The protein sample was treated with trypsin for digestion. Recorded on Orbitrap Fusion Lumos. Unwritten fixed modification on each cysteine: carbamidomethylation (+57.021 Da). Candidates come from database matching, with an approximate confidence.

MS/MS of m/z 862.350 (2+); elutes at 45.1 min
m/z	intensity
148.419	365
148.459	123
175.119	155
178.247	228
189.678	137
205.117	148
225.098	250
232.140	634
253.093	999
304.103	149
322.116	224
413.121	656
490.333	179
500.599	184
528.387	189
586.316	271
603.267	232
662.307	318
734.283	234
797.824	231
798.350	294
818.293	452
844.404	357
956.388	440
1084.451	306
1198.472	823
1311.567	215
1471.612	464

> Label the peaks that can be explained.
y1 175.119
a2 225.098
y2 232.140
b2 253.093
b3 413.121
y8 956.388
y9 1084.451
y10 1198.472
y11 1311.567
y12 1471.612

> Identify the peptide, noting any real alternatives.
DHCLNQFNSCTDGR
ID confidence: 0.99

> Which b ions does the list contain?
b2 and b3.

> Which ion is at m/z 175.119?
The signal at m/z 175.119 is annotated y1: the last residue (R), charge 1+.

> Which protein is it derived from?
Uncharacterized protein (g.29678, A0A1B6ENC0, Cuerna arida), residues 58 to 71.

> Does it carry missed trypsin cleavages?
Zero missed sites.